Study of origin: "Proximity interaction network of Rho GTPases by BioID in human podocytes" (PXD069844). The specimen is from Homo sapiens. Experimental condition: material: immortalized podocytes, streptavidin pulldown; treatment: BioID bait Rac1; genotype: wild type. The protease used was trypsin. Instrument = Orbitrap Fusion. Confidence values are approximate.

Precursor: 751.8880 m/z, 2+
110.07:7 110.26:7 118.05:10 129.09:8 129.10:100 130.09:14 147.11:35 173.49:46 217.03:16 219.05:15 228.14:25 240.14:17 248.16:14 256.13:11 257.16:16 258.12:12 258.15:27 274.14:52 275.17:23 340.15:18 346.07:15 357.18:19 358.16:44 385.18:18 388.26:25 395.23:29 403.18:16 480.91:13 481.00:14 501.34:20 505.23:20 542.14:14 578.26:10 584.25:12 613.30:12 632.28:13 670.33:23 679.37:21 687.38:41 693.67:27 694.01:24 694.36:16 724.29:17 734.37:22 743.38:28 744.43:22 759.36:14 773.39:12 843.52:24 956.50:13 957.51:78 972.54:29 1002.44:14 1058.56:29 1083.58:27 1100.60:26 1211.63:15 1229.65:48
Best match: SK[+58.0055]EQEVNELLQK (prob. 0.70)
Precursor neutral mass: 1501.761 Da
Marked peaks: 129.10: y1-H2O, 274.14: b2, 1229.65: y10, 147.11: y1, 972.54: y8, 743.38: parent-NH3^2, 258.15: y2-NH3, 1083.58: y9-NH3, 1100.60: y9, 388.26: y3, 275.17: y2, 670.33: b11-NH3^2, 744.43: y6, 501.34: y4, 357.18: int. QEV, 385.18: b3-H2O, 403.18: b3, 257.16: y2-H2O, 1211.63: y10-H2O, 130.09: y1-NH3, 1002.44: b8, 759.36: b6, 256.13: b2-H2O